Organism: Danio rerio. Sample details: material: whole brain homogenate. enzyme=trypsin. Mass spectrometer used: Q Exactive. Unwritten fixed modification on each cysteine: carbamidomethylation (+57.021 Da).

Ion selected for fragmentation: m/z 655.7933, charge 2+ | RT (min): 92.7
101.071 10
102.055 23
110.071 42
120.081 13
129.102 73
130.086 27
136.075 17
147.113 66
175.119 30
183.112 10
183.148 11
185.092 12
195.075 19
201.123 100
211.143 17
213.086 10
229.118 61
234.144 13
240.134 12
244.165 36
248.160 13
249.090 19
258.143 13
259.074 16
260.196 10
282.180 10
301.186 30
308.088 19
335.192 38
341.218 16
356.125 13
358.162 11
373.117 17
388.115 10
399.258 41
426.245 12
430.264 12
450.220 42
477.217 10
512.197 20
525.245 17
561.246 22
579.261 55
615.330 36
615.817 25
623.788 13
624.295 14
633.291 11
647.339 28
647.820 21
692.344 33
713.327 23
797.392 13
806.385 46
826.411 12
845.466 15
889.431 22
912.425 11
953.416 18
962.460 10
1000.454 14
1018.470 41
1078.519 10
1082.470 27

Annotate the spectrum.
102.055 is Imm-E, 129.102 is y1-18, 130.086 is y1-17, 147.113 is y1, 201.123 is a2, 229.118 is b2, 248.160 is y2, 335.192 is y3, 358.162 is b3, 450.220 is y4, 477.217 is y8(2+), 561.246 is y5-18, 579.261 is y5, 623.788 is precursor-64(2+), 624.295 is precursor-64(2+) 13C, 692.344 is y6, 806.385 is y7, 953.416 is y8, 1018.470 is y9-64, 1082.470 is y9

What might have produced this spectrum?
VEEM[Oxidation]NLEDSTK (0.99)